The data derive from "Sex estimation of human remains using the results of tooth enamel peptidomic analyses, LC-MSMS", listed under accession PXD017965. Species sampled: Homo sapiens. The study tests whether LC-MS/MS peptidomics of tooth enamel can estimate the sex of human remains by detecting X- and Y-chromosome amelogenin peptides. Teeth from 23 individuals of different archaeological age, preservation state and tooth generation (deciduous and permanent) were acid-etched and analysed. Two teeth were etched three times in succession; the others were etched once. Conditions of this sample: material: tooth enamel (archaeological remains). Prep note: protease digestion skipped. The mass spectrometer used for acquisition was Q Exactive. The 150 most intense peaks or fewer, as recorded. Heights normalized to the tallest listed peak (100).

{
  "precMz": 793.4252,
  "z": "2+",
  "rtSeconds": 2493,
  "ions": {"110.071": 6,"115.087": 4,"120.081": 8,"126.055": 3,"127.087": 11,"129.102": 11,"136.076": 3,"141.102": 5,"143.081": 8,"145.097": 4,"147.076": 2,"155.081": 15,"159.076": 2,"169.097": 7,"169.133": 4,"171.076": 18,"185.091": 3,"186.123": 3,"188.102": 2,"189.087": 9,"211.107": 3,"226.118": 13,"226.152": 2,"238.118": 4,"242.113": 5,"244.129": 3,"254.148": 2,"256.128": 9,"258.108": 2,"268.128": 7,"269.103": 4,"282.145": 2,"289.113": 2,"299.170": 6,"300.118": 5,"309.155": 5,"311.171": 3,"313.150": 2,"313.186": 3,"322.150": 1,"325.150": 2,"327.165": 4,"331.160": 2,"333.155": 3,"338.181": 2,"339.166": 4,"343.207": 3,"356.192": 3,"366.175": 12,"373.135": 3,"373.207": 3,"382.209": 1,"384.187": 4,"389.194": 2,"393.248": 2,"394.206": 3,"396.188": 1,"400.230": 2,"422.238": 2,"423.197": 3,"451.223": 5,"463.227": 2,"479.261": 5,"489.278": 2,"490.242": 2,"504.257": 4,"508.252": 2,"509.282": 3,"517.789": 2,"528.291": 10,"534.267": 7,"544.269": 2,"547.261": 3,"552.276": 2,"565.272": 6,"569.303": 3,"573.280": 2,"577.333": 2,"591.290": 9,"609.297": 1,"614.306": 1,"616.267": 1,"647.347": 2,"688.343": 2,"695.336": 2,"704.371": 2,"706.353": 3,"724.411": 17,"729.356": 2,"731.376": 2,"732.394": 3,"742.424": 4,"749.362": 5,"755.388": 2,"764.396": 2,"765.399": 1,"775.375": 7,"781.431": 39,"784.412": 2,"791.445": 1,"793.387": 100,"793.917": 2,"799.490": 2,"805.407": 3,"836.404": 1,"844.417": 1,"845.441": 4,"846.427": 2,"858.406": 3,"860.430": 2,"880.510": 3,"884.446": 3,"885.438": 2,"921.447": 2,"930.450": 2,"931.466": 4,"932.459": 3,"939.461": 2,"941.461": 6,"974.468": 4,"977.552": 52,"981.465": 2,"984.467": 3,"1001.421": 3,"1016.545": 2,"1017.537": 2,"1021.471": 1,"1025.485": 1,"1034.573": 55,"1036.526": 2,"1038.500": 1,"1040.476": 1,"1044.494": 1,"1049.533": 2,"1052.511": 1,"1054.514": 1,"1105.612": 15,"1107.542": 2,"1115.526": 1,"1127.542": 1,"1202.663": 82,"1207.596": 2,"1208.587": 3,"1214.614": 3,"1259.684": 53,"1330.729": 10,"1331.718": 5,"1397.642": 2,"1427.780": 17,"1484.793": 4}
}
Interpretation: TGPAGPAGPVGPVGARGPA
Match probability: 99%
Monoisotopic mass: 1584.8372 Da | Intensity explained: 55% | Bonds covered: 14 of 18 | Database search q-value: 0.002 | Observed mass: 1584.836 Da | Order not shown by the fragments: P12-V13, G14-A15, G17-A19
Peak annotations: 127.087 -> int GP-CO | 155.081 -> int GP | 159.076 -> b2 | 169.097 -> y2-H2O | 226.118 -> y3-H2O | 238.118 -> b3-H2O | 244.129 -> y3 | 254.148 -> int GPV | 256.128 -> b3 | 299.170 -> a4 | 309.155 -> b4-H2O | 311.171 -> int GPVG | 327.165 -> b4 | 356.192 -> a5 | 366.175 -> b5-H2O | 384.187 -> b5 | 394.206 -> int PAGPA | 400.230 -> y4 | 422.238 -> int PAGPV | 463.227 -> b6-H2O | 479.261 -> int PAGPVG | 489.278 -> y11 2+ | 509.282 -> y12-NH3 2+ | 517.789 -> y12 2+ | 528.291 -> y6 | 534.267 -> b7-H2O | 552.276 -> b7 | 591.290 -> b8-H2O | 609.297 -> b8 | 688.343 -> b9-H2O | 706.353 -> b9 | 724.411 -> y8 | 764.396 -> y9-NH3 | 765.399 -> y9-NH3 isotope | 781.431 -> y9 | 784.412 -> prec-H2O 2+ | 977.552 -> y11 | 1034.573 -> y12 | 1105.612 -> y13 | 1202.663 -> y14 | 1259.684 -> y15 | 1330.729 -> y16 | 1427.780 -> y17 | 1484.793 -> y18